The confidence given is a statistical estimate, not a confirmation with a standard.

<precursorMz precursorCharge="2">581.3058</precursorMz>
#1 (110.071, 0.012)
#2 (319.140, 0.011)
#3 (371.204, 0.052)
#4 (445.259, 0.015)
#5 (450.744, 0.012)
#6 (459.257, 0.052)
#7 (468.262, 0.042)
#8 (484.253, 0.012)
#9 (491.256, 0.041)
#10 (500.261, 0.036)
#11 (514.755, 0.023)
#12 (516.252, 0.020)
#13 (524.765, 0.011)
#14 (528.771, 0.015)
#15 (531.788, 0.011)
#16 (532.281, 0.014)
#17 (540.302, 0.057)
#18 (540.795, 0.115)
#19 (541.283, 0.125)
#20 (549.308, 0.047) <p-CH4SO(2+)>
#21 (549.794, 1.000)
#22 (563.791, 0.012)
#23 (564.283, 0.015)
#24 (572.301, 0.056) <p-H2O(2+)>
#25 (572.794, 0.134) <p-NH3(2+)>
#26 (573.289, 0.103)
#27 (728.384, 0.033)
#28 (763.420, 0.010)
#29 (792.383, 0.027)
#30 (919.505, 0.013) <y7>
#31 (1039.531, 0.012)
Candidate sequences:
* QNDLRKM[+15.9949]QL | 0.60
* another sequence or form | 0.40

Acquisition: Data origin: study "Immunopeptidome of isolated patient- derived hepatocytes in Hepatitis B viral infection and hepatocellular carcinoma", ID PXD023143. Sample from Homo sapiens. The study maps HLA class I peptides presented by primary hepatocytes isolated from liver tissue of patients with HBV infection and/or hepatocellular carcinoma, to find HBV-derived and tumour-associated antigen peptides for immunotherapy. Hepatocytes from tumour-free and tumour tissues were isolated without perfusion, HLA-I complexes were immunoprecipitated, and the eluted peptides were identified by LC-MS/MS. Sample conditions: extract: HLA-I bound peptides (immunoprecipitation). Protease: none. Recorded with HCD fragmentation (instrument: Orbitrap Fusion Lumos).